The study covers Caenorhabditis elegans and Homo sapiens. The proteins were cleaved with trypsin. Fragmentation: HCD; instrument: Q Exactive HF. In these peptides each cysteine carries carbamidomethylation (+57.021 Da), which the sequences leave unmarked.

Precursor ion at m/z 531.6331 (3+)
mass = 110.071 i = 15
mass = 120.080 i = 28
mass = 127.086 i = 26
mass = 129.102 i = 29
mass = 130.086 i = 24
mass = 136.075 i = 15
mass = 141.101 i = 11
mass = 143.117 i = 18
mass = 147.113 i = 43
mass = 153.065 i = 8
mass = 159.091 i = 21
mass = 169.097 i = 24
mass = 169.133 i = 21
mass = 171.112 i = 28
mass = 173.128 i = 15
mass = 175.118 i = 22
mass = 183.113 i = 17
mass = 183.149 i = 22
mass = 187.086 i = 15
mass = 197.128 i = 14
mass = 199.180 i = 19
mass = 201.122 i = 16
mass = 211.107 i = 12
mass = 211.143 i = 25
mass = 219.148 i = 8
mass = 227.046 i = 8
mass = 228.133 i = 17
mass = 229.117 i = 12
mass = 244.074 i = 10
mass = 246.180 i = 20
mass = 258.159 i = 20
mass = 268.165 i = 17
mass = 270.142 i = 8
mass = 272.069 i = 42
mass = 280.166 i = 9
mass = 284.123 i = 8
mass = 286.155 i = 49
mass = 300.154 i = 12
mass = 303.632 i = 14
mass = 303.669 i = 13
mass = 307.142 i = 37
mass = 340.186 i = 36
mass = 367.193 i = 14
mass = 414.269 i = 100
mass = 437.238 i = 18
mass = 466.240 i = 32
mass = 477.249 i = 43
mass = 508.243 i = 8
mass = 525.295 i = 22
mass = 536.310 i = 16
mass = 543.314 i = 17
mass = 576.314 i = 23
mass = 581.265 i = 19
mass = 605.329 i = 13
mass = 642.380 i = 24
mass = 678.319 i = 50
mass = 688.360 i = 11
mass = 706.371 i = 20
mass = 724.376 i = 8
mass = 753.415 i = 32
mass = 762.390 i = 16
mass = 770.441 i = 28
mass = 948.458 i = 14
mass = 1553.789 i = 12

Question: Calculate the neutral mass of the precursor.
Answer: Result 1591.877 Da; calc: (m/z − 1.00728) × 3.

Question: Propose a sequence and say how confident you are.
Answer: PLEPVSTVQVEPAVK
Posterior probability: 0.99
Not ruled out: nothing close

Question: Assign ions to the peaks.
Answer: y1-18 at 129.102; y1-17 at 130.086; y1 at 147.113; a2 at 183.149; b2 at 211.143; y2 at 246.180; internal PAV at 268.165; b3 at 340.186; y4 at 414.269; b4 at 437.238; b5 at 536.310; y5 at 543.314; b6-18 at 605.329; y6 at 642.380; b7-18 at 706.371; y7-17 at 753.415; y7 at 770.441

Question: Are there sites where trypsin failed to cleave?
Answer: Zero missed sites.

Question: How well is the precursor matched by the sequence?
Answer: With a calculated m/z of 531.6347, the error comes to -2.9 ppm.